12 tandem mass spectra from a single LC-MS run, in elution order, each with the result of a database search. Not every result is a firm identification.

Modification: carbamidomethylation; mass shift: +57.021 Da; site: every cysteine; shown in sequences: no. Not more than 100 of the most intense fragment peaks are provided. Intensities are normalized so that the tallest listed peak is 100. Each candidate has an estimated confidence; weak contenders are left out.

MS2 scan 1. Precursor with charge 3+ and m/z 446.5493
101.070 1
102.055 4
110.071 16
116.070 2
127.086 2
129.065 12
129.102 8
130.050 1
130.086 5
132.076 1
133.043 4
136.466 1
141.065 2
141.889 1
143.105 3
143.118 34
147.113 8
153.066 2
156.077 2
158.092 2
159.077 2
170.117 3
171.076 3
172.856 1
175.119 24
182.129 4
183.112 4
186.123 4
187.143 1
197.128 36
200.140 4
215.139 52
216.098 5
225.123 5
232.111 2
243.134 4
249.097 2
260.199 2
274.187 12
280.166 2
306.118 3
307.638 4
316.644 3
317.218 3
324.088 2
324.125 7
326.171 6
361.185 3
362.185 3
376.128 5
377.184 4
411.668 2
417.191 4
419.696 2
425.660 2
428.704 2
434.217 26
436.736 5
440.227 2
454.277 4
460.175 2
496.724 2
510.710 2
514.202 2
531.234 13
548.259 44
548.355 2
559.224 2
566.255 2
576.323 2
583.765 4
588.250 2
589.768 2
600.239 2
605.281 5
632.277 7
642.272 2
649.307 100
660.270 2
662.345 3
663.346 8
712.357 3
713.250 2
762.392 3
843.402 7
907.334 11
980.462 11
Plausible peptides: not identified

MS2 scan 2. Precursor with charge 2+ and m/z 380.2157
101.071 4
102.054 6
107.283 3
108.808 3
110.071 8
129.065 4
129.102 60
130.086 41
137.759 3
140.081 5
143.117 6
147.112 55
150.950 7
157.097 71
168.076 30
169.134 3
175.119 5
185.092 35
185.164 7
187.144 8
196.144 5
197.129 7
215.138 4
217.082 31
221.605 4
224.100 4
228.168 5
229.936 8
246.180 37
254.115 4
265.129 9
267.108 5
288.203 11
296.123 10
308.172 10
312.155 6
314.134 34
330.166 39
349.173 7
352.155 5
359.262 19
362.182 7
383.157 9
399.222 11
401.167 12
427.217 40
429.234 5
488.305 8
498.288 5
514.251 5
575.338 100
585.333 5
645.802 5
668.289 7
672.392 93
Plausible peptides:
* PSSEIVK, probability 0.50
* SPESLVK, probability 0.35
Fragment matches for the first candidate:
102.054,Imm-E
129.102,y1-H2O
130.086,y1-NH3
147.112,y1
157.097,a2
185.092,b2
217.082,internal SE
228.168,y2-H2O
246.180,y2
254.115,b3-H2O
312.155,internal SEI-H2O
330.166,internal SEI
359.262,y3
383.157,b4-H2O
401.167,b4
429.234,internal SEIV
488.305,y4
514.251,b5
575.338,y5

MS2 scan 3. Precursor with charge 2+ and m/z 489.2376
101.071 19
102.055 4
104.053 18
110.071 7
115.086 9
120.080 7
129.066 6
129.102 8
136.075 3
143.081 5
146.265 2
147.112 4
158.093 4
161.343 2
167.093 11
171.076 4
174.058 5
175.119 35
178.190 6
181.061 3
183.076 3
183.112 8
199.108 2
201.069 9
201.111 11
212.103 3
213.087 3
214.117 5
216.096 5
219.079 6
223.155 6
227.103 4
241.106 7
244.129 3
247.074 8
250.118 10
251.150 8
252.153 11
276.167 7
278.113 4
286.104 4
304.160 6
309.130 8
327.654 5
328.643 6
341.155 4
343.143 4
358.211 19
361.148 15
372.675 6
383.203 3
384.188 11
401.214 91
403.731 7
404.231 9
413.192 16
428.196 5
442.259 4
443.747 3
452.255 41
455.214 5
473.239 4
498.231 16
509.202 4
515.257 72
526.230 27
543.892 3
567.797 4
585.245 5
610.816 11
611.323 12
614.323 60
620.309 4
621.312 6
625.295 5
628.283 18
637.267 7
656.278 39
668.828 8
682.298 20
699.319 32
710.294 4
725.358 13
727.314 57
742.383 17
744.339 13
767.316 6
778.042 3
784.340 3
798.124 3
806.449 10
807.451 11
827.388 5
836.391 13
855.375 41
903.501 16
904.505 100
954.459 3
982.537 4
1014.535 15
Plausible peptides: unassigned

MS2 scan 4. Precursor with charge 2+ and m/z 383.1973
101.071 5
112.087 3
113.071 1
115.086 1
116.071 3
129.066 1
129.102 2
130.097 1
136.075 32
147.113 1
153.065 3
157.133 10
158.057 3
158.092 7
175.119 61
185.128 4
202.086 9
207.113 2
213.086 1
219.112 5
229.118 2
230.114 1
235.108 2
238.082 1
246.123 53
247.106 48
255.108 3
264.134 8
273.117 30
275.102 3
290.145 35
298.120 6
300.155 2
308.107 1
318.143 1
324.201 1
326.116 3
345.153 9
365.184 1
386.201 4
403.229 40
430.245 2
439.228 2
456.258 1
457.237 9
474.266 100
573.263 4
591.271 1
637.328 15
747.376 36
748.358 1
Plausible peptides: no peptide assigned

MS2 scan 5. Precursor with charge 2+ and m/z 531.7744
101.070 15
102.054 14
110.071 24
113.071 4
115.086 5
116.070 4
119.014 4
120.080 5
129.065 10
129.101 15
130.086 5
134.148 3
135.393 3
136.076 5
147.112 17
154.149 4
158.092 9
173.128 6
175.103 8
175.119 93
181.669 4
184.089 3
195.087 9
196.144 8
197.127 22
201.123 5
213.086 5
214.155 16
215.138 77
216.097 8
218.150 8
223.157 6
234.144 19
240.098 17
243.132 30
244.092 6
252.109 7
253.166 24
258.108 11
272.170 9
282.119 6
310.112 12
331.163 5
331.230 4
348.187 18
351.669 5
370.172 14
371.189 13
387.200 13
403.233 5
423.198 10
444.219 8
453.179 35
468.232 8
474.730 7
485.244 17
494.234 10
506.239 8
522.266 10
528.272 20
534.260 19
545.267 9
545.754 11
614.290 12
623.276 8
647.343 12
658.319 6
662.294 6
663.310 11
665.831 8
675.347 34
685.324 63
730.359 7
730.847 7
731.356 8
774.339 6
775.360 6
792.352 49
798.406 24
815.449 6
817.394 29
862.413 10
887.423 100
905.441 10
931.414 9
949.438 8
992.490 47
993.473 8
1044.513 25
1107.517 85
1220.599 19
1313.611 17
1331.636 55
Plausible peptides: no reliable match

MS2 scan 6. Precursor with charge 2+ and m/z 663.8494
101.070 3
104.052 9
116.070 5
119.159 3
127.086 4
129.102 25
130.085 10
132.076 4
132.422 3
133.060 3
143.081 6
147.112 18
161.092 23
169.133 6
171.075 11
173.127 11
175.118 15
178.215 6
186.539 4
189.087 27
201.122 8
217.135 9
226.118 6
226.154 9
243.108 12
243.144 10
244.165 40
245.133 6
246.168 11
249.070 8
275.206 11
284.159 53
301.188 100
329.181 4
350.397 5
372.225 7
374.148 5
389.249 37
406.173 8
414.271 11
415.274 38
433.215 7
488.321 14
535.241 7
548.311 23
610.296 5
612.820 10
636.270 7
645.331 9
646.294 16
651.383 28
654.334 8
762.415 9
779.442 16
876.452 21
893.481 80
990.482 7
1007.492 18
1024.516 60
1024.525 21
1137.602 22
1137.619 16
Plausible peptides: none found

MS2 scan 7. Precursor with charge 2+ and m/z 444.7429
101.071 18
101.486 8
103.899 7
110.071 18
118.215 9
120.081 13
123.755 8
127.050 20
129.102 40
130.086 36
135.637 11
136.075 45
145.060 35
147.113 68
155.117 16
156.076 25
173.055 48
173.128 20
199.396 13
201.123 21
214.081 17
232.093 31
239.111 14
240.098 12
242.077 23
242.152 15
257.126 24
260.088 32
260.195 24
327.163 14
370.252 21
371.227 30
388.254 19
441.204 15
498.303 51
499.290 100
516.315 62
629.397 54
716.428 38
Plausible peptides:
* DGSLQQLK, probability 0.95
Chemical formula: C37H65N11O14; Theoretical neutral mass: 887.4712 Da; Residues whose order the peaks leave open: D1-G2
Fragment matches:
101.071,Imm-Q
129.102,y1-H2O
130.086,y1-NH3
145.060,a2
147.113,y1
173.055,b2
173.128,internal SL-CO
201.123,internal SL
232.093,a3
242.077,b3-H2O
257.126,internal QQ
260.088,b3
260.195,y2
371.227,y3-NH3
388.254,y3
498.303,y4-H2O
499.290,y4-NH3
516.315,y4
629.397,y5
716.428,y6

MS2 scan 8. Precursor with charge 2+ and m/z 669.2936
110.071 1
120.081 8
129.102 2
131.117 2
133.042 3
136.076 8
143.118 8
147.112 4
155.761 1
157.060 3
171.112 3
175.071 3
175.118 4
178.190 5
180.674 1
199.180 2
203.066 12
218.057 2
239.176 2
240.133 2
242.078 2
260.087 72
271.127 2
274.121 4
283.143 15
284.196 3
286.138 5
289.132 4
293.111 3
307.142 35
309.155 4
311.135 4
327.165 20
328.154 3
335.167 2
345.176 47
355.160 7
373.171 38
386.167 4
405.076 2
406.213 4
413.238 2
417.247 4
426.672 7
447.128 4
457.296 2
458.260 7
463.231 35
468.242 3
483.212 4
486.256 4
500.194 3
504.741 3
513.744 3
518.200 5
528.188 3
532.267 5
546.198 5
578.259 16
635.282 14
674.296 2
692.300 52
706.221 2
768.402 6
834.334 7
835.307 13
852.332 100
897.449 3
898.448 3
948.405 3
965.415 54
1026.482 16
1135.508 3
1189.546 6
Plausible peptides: unassigned

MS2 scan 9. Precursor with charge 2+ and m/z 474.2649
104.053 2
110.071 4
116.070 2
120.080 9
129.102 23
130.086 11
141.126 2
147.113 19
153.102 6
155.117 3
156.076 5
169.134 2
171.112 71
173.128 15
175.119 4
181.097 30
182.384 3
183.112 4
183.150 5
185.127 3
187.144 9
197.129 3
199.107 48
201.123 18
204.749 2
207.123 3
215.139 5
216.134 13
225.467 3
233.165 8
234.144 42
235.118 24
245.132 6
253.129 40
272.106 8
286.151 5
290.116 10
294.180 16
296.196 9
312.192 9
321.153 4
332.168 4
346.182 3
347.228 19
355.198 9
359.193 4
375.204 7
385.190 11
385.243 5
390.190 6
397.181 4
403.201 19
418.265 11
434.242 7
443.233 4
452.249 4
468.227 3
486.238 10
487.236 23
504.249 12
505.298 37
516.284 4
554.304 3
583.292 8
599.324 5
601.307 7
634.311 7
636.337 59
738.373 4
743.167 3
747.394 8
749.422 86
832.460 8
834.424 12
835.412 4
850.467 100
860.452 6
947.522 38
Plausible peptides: unknown

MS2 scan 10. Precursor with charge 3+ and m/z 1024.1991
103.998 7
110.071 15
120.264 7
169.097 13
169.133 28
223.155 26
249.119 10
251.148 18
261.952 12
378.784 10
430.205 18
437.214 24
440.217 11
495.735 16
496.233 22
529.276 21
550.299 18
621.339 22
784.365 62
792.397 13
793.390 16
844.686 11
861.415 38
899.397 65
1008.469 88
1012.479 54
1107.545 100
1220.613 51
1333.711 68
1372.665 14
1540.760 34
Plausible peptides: none found

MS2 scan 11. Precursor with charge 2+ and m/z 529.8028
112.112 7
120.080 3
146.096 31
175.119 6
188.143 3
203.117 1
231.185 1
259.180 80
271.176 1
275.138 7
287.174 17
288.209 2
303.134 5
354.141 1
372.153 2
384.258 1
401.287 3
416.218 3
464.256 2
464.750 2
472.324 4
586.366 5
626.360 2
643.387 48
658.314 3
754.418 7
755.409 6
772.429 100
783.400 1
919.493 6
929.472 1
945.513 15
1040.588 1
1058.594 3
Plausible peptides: not identified

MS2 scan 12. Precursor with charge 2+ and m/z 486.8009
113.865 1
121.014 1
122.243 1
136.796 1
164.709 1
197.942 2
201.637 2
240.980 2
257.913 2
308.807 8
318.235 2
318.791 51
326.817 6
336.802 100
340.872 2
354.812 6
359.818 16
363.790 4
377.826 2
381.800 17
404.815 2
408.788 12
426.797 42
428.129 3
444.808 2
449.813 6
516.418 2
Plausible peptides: unknown

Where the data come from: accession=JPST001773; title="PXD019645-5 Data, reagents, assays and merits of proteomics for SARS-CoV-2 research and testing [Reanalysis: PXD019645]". Cell lysate digested and fractionated offline (about 48 fractions); fractions analysed by LC-MS/MS on an Orbitrap Fusion Lumos, processed with MaxQuant. The peptides come from proteins digested with trypsin. Acquired on Orbitrap Fusion Lumos.